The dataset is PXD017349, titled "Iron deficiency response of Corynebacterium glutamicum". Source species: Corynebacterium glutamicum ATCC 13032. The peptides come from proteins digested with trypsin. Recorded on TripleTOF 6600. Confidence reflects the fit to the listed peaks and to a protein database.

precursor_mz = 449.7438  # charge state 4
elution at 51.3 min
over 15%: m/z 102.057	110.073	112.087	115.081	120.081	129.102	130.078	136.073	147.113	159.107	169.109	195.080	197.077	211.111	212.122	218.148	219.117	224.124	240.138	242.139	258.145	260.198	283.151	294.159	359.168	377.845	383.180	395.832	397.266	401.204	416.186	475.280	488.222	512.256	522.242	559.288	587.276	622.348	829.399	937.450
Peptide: SDREVLEHGIETGIIK
Match confidence: fairly confident
PTMs: none | Chemical formula: C77H130N22O27 | Calculated monoisotopic mass: 1794.9476 Da | Mass error: -0.8 ppm | Matched intensity: 38% | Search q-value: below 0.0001 | Protein: Cytochrome bc1 complex cytochrome b subunit (qcrB, Q79VE9) | Location: 429-444 | Organism: Corynebacterium glutamicum
Assignments: b7 (829.40) | Imm-H (110.07) | y1-H2O (129.10) | y1 (147.11) | b3 (359.17) | y9-H2O++ (475.28) | a5 (559.29) | int(GIET) (401.20) | y2 (260.20) | b9++ (512.26) | Imm-R-NH3 (112.09) | b5 (587.28)